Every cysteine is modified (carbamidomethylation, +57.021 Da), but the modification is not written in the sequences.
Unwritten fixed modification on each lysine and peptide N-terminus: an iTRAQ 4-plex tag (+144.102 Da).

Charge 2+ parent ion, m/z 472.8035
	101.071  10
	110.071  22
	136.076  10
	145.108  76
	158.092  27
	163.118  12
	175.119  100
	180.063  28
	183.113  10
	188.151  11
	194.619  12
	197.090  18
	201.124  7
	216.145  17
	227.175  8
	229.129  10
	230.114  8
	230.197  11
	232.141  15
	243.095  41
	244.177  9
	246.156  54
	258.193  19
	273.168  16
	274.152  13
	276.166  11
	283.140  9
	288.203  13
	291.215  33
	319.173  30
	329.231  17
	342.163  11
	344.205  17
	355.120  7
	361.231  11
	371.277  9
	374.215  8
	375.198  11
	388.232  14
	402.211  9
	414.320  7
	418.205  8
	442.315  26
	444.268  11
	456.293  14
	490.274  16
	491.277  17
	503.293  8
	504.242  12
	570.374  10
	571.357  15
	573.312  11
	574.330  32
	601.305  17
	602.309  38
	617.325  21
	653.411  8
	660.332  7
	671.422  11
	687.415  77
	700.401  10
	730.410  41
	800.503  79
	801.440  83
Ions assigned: 175.119 (y1 +R); 503.293 (y4 +QTV); 574.330 (y5 +A); 687.415 (y6 +L); 258.193 (b1 +I); 371.277 (b2 +L); 442.315 (b3 +A); 570.374 (b4 +Q); 671.422 (b5 +T); 158.092 (y1-17); 653.411 (b5-18); 230.197 (a1); 414.320 (a3); 101.071 (imm. Q); 145.108 (tag ion)
Top candidate: ILAQTVR, probability 0.99
Elemental formula: C39[13C]3H77N12[15N]O11; Share of listed intensity explained: 32%; Cleavages seen: 6 of 6; Source protein: Adenylate cyclase type 10 (Adcy10, Q8C0T9); Location: 630-636; Organism: Mus musculus; Measured neutral mass: 943.592 Da; Order taken from the database: none

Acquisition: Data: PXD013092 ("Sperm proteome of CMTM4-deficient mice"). Sample organism: Mus musculus. Sample details: material: sperm; itraq mix: Cmtm4 knockout and wild type. The proteins had been digested by trypsin. Instrument | Q Exactive.